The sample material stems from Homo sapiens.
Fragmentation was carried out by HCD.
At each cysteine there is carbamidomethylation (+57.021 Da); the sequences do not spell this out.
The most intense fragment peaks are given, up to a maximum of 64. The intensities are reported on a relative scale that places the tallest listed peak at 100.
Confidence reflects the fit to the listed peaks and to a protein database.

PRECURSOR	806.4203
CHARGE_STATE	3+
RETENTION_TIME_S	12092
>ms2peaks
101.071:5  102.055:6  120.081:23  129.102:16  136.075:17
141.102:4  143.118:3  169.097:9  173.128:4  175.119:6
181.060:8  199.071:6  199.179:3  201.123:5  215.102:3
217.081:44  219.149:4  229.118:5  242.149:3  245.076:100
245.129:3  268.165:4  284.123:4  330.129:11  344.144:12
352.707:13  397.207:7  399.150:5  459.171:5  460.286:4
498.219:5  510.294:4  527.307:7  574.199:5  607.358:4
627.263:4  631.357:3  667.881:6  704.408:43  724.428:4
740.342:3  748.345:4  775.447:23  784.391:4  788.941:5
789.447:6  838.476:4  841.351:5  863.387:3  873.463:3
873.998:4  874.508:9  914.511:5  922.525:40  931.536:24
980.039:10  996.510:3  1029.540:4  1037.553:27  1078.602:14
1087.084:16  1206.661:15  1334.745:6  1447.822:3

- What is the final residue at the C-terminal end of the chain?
  Arginine (R)

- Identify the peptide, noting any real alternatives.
  DEVDDPAVELKQFGVAPFTIAR
Chance of being right: 99%

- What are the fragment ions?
  175.119 y1
460.286 y4
607.358 y5
704.408 y6
352.707 y6++
775.447 y7
874.508 y8
931.536 y9
1078.602 y10
1206.661 y11
1334.745 y12
667.881 y12++
1447.822 y13
724.428 y13++
788.941 y14++
838.476 y15++
873.998 y16++
922.525 y17++
980.039 y18++
1037.553 y19++
1087.084 y20++
245.076 b2
344.144 b3
459.171 b4
574.199 b5
841.351 b8
914.511 y9-NH3
217.081 a2
141.102 int PA-CO
169.097 int PA
201.123 int EV-CO
215.102 int VD
229.118 int EV
245.129 int PF
268.165 int PAV
284.123 int DPA
330.129 int VDD
397.207 int PAVE
399.150 int DDPA
510.294 int PAVEL
101.071 imm. Q
102.055 imm. E
120.081 imm. F
789.447 y14++ isotope

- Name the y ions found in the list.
  y1, y4, y5, y6, y7, y8, y9, y10, y11, y12, y13, y14, y15, y16, y17, y18, y19 and y20.